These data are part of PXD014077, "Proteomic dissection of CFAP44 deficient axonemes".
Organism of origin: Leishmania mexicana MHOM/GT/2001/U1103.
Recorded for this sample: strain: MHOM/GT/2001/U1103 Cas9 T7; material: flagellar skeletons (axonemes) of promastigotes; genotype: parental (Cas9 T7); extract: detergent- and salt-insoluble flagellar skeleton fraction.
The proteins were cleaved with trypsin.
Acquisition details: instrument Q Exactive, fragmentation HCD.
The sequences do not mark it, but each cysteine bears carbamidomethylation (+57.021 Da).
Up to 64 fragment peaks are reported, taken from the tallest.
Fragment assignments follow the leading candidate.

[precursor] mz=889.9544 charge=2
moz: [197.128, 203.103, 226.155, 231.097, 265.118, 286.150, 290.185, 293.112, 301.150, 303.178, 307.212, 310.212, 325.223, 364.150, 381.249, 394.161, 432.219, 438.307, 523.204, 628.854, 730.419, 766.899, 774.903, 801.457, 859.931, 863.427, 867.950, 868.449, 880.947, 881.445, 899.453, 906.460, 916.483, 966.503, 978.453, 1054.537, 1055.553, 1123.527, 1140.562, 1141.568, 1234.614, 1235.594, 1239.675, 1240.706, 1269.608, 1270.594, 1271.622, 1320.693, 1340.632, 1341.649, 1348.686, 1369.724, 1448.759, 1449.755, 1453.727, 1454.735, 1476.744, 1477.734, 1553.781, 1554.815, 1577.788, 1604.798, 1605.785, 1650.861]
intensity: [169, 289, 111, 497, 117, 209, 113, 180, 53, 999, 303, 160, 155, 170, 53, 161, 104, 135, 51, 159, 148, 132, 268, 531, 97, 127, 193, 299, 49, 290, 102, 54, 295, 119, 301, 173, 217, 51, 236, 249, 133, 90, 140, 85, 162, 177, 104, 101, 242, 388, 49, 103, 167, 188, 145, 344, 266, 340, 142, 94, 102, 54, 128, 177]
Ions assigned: {"203.103": "a2", "231.097": "b2", "265.118": "EY-28 internal", "286.150": "y2-17", "293.112": "EY internal", "303.178": "y2", "364.150": "YEA internal", "394.161": "b3", "432.219": "y3", "523.204": "b4", "628.854": "y11^2", "730.419": "y6", "774.903": "y13^2", "801.457": "y7", "863.427": "b7", "880.947": "parent-18^2", "881.445": "parent-17^2", "899.453": "y8-17", "916.483": "y8", "978.453": "b8", "1055.553": "y9-17", "1234.614": "b11", "1239.675": "y11-17", "1476.744": "b13", "1604.798": "b14"}
Top candidate: TEYEALRDAGKLEQR (prob. 99%)
Backbone bonds with an ion: 10 of 14; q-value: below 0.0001; Protein: Putative 60S ribosomal protein L10 (LMXM_04_0750, E9AK58); Protein positions: 179-193; Measured neutral mass: 1777.894 Da